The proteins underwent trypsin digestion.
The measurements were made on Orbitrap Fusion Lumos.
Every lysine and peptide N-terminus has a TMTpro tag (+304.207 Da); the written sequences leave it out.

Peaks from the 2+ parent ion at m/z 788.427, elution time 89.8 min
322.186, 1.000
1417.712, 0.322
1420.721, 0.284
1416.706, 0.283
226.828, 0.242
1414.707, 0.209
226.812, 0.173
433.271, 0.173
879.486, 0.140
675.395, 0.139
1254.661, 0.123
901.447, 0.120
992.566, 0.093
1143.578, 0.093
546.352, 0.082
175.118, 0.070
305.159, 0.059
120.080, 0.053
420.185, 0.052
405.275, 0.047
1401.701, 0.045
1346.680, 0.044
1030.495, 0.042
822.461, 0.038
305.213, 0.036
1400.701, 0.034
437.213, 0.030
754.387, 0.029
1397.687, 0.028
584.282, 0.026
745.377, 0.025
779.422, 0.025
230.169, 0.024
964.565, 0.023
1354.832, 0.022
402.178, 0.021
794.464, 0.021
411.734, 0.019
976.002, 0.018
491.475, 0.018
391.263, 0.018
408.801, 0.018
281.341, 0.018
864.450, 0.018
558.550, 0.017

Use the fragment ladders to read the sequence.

Precursor record: m/z 788.427 | charge 2+ | neutral mass 1574.839 Da.

The y series is read from the C-terminus and starts from water plus a proton (19.018):
y1 175.118: +156.100 = R
y2 322.186: +147.068 = F
y3 437.213: +115.027 = D
y4 584.282: +147.069 = F
y6 754.387: +170.105 = a mass that would fit A + V, or G + L/I
y7 901.447: +147.060 = F
y8 1030.495: +129.048 = E
y9 1143.578: +113.083 = L/I
Mass difference, last y ion to MH+: 432.27 = Q with the terminal +304.21

Beginning at a proton (1.007), read the b ions from the N-terminus:
b1 433.271: +432.264 = Q with the terminal +304.21
b2 546.352: +113.081 = L/I
b3 675.395: +129.043 = E
b4 822.461: +147.066 = F
b5 879.486: +57.025 = G
b6 992.566: +113.080 = L/I
b8 1254.661: +262.095 = a mass that would fit D + F, or M + M
Delta mass, final b ion to full peptide (MH+ minus water): 303.18 = a mass that would fit F + R

The peptide comes out as QLEFGLFDFR, calculated mass 1574.842 Da. Note that the steps do not separate L from I.

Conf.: 99%
Assignments:
mz,ion
175.12,y1
322.19,y2
437.21,y3
584.28,y4
754.39,y6
901.45,y7
1030.50,y8
1143.58,y9
433.27,b1
546.35,b2
675.40,b3
822.46,b4
879.49,b5
992.57,b6
1254.66,b8
305.16,y2-NH3
420.19,y3-NH3
405.28,a1
794.46,a4
779.42,parent-H2O^2
120.08,Imm-F
305.21,cleaved tag